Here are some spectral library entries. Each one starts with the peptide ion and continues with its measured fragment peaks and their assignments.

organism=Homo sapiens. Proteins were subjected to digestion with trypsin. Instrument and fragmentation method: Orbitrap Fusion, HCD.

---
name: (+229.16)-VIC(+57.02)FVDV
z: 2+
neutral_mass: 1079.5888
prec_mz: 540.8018
mass: [116.02, 118.09, 120.08, 133.04, 136.08, 152.07, 169.10, 173.09, 173.46, 187.11, 198.08, 207.67, 210.03, 211.01, 215.10, 219.15, 230.17, 233.11, 247.14, 256.18, 280.11, 287.68, 301.24, 301.68, 308.11, 329.24, 362.17, 376.28, 414.33, 442.32, 459.35, 489.36, 511.34, 517.25, 574.36, 601.35, 602.35, 630.42, 658.41, 721.43, 748.42, 749.36, 749.42, 820.50, 848.49, 963.52]
abundance: [5, 14, 54, 12, 1, 2, 2, 4, 11, 20, 8, 1, 1, 2, 16, 4, 6, 34, 1, 3, 2, 3, 5, 8, 1, 17, 2, 5, 2, 36, 9, 2, 23, 1, 8, 4, 100, 1, 11, 29, 3, 1, 93, 9, 18, 20]
assignment: [null, "y1+", "imm. F", "imm. C(cam)", null, null, null, null, null, null, null, null, null, null, "y2-H2O+", "internal FV-CO", "cleaved tag", "y2+", "internal FV", null, "internal C(+57.02)F-CO", null, "a1+", null, "internal C(+57.02)F", "b1+", "internal FVD", null, "a2+", "b2+", null, null, null, null, "a3+", null, "b3+", null, null, "a4+", null, null, "b4+", "a5+", "b5+", "b6+"]
Conf.: very strong, 99%

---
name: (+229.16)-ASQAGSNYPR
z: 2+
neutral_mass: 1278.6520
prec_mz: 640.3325
mass: [110.07, 112.09, 136.08, 149.52, 149.52, 149.53, 149.53, 149.54, 149.55, 149.55, 149.56, 149.57, 149.57, 149.58, 173.45, 173.46, 175.12, 230.17, 248.18, 255.14, 256.13, 272.17, 273.21, 301.21, 322.68, 365.67, 371.19, 388.24, 416.23, 417.24, 418.21, 451.77, 516.30, 518.32, 550.32, 553.29, 576.31, 587.33, 631.33, 631.83, 643.31, 644.36, 693.33, 731.39, 762.41, 764.37, 782.41, 817.43, 833.44, 841.42, 842.42, 845.43, 892.43, 920.48, 979.46, 981.50, 1007.51, 1008.49, 1050.50, 1105.51, 1121.54, 1122.54, 1123.54, 1125.54]
abundance: [16, 9, 25, 9, 11, 16, 24, 27, 81, 34, 37, 19, 9, 9, 31, 21, 30, 49, 41, 58, 14, 27, 25, 28, 9, 9, 10, 10, 12, 13, 12, 22, 20, 34, 40, 9, 21, 17, 25, 44, 14, 13, 15, 15, 21, 17, 12, 11, 16, 9, 12, 88, 12, 21, 54, 12, 41, 52, 33, 14, 43, 98, 100, 97]
assignment: [null, "imm. R-NH3", "imm. Y", null, null, null, null, null, null, null, null, null, null, null, null, null, "y1+", "cleaved tag", null, "y2-NH3+", null, "y2+", "a1+", "b1+", null, null, null, "b2+", null, null, "y3-NH3+", null, "b3+", null, null, null, null, "b4+", "parent-H2O++", "parent-NH3++", null, "b5+", "y6+", "b6+", null, "y7+", null, "a7+", null, null, null, "b7+", "y8+", null, "y9+", null, null, "b8+", null, null, null, null, null, null]
Conf.: very strong, 99%

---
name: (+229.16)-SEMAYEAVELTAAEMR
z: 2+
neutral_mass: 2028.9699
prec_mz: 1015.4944
mass: [112.83, 112.84, 112.89, 112.89, 173.46, 175.12, 230.17, 272.17, 289.13, 289.21, 306.16, 317.20, 376.27, 418.25, 435.20, 446.24, 470.72, 506.24, 549.29, 555.77, 577.28, 648.32, 668.38, 678.32, 753.87, 783.39, 791.41, 808.90, 811.39, 817.44, 904.46, 912.43, 920.46, 927.64, 940.43, 992.98, 993.48, 1006.49, 1006.99, 1009.19, 1011.47, 1019.52, 1090.56, 1110.53, 1219.60, 1239.58, 1321.69, 1327.77, 1352.66, 1382.66, 1443.72, 1453.71, 1584.74, 1595.79, 1713.76, 1724.83, 1800.81, 1801.84, 1855.81, 1857.82, 1858.83, 1871.85, 1872.85, 1875.86]
abundance: [16, 9, 19, 9, 100, 23, 63, 13, 9, 9, 48, 18, 13, 12, 6, 46, 10, 19, 10, 10, 48, 49, 6, 11, 6, 10, 30, 6, 30, 8, 14, 7, 17, 6, 48, 8, 15, 26, 38, 7, 45, 15, 36, 35, 34, 33, 6, 7, 16, 41, 12, 50, 36, 8, 16, 9, 16, 15, 7, 7, 9, 11, 44, 72]
assignment: [null, null, null, null, null, "y1+", "cleaved tag", null, "y2-NH3+", "a1+", "y2+", "b1+", null, "a2+", "y3+", "b2+", null, "y4+", "a3+", null, "b3+", "b4+", null, "y6+", null, "a5+", "y7+", null, "b5+", null, null, "a6+", "y8+", null, "b6+", null, null, "parent-H2O++", "parent-H2O++ M+1", null, "b7+", "y9+", "y10+", "b8+", "y11+", "b9+", null, null, "b10+", "y12+", null, "b11+", "y14+", "b13+", null, "b14+", null, null, null, null, null, null, null, null]
Conf.: very strong, 99%